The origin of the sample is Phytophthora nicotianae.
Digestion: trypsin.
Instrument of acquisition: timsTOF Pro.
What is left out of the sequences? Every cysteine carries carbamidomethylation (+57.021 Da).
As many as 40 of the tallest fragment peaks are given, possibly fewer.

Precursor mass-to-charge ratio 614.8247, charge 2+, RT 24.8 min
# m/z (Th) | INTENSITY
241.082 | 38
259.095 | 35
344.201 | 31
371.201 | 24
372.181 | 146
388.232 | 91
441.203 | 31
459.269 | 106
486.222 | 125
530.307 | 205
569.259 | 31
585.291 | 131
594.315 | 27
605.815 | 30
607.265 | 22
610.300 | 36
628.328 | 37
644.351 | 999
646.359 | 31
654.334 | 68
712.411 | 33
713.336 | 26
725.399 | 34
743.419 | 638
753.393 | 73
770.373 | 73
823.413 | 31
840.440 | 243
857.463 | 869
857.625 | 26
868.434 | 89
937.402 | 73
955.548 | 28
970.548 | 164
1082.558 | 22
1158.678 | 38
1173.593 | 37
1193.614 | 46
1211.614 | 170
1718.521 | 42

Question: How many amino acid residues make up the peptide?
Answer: Residues: 11.

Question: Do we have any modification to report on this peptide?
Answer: Yes, it bears acetylation on the N-terminus.

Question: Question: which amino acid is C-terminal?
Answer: Arginine, R.

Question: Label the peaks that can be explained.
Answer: y3 +NVR (388.232) | y4 +A (459.269) | y5 +A (530.307) | y6 +N (644.351) | y7 +V (743.419) | y8 +N (857.463) | y9 +L (970.548) | b2 +[+42.0106]-SE (259.095) | b3 +L (372.181) | b4 +N (486.222) | b5 +V (585.291) | b7 +NA (770.373) | y8-17 (840.440) | y10-17 (1082.558) | b2-18 (241.082) | precursor-18^2 (605.815)

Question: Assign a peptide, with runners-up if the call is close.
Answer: [+42.0106]-SELNVNAANVR (firm)

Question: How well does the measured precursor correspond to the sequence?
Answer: Computed m/z 614.8177, giving +11.5 ppm error.

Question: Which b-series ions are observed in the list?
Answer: b2, b3, b4, b5 and b7.

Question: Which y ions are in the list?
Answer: y3, y4, y5, y6, y7, y8 and y9.